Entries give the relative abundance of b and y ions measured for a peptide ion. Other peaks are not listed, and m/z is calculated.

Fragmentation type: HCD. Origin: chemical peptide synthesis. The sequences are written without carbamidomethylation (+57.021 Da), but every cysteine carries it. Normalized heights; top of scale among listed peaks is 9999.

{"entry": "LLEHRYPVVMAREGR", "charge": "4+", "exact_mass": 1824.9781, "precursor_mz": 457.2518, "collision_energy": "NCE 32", "mz_array": [175.119, 227.175, 232.140, 325.193, 360.185, 361.183, 406.724, 409.719, 445.243, 459.253, 490.930, 504.785, 507.779, 533.944, 571.639, 589.311, 719.362, 818.430], "intensity_array": [800, 700, 900, 300, 200, 200, 200, 800, 400, 400, 7001, 100, 1600, 9999, 9799, 1000, 200, 100], "ann": ["y1", "b2", "y2", "b5++", "y6++", "y3", "b6++", "y7++", "y11+++", "y8++", "y12+++", "b8++", "y9++", "y13+++", "y14+++", "y10++", "y6", "y7"]}

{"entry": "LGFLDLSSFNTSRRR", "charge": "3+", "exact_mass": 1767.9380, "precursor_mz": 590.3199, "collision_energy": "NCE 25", "mz_array": [171.113, 175.119, 318.181, 431.265, 512.276, 546.292, 555.792, 612.334, 669.847, 726.389, 799.924, 828.434], "intensity_array": [571, 571, 2571, 286, 857, 857, 3713, 3999, 9999, 5712, 1999, 4570], "ann": ["b2", "y1", "b3", "b4", "y8++", "b5", "y9++", "y10++", "y11++", "y12++", "y13++", "y14++"]}

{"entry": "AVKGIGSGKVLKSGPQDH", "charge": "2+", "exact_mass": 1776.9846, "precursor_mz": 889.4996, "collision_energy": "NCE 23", "mz_array": [156.077, 271.104, 299.208, 356.229, 469.313, 496.215, 553.237, 613.367, 640.269, 711.889, 740.399, 754.451, 768.363, 798.483, 804.447, 811.965, 881.448, 897.552, 980.516, 1010.636, 1138.731, 1165.632, 1225.763, 1252.664, 1282.784, 1309.686, 1479.791, 1622.922], "intensity_array": [900, 200, 300, 500, 900, 500, 400, 200, 1300, 100, 1300, 200, 700, 500, 2199, 9999, 1000, 200, 700, 600, 1000, 400, 300, 300, 200, 1000, 300, 400], "ann": ["y1", "y2", "b3", "b4", "b5", "y4", "y5", "b7", "y6", "y14++", "y15++", "b16++", "y7", "b9", "y16++", "b17++", "y8", "b10", "y9", "b11", "b12", "y11", "b13", "y12", "b14", "y13", "y15", "b17"]}

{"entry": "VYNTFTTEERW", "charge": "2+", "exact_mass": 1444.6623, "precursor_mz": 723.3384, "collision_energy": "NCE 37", "mz_array": [205.097, 263.139, 361.198, 377.182, 478.230, 490.241, 619.283, 720.331, 821.379, 968.447, 1069.495, 1183.538, 1346.601], "intensity_array": [2800, 4299, 2500, 1300, 500, 3899, 1700, 3798, 9999, 7402, 5497, 7597, 1600], "ann": ["y1", "b2", "y2", "b3", "b4", "y3", "y4", "y5", "y6", "y7", "y8", "y9", "y10"]}

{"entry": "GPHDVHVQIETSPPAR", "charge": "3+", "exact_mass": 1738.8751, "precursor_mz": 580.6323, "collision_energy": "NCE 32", "mz_array": [155.081, 175.119, 220.634, 264.150, 292.140, 322.151, 343.209, 371.685, 407.167, 435.714, 440.262, 492.257, 499.767, 506.236, 527.294, 556.778, 607.302, 617.831, 628.341, 643.295, 650.818, 667.365, 724.878, 742.363, 757.384, 793.408, 870.468, 983.506, 998.527, 1097.595, 1112.548, 1234.654], "intensity_array": [700, 1000, 1400, 300, 900, 3601, 1000, 2600, 1000, 9999, 5800, 2099, 100, 900, 3200, 1700, 400, 600, 6000, 2600, 200, 400, 600, 1899, 5200, 1400, 3899, 200, 1400, 400, 100, 100], "ann": ["b2", "y1", "y4++", "y5++", "b3", "b6++", "y3", "b7++", "b4", "b8++", "y4", "b9++", "y9++", "b5", "y5", "b10++", "b11++", "y11++", "y6", "b6", "b12++", "y12++", "y13++", "b7", "y7", "y14++", "y8", "b9", "y9", "y10", "b10", "y11"]}

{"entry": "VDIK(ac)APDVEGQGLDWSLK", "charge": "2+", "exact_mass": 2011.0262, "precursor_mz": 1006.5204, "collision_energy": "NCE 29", "mz_array": [147.113, 215.103, 260.197, 328.187, 347.229, 498.292, 533.308, 569.329, 648.335, 722.359, 757.878, 761.419, 818.441, 842.931, 880.477, 899.473, 946.499, 1003.521, 1132.563, 1231.632, 1346.659, 1443.711, 1514.749, 1684.854], "intensity_array": [200, 300, 200, 700, 500, 1899, 1000, 1700, 900, 1400, 600, 200, 1200, 200, 100, 100, 200, 1800, 1400, 1100, 400, 9999, 2900, 200], "ann": ["y1", "b2", "y2", "b3", "y3", "b4", "y4", "b5", "y5", "y13++", "y14++", "y6", "y7", "y15++", "b8", "y16++", "y8", "y9", "y10", "y11", "y12", "y13", "y14", "y15"]}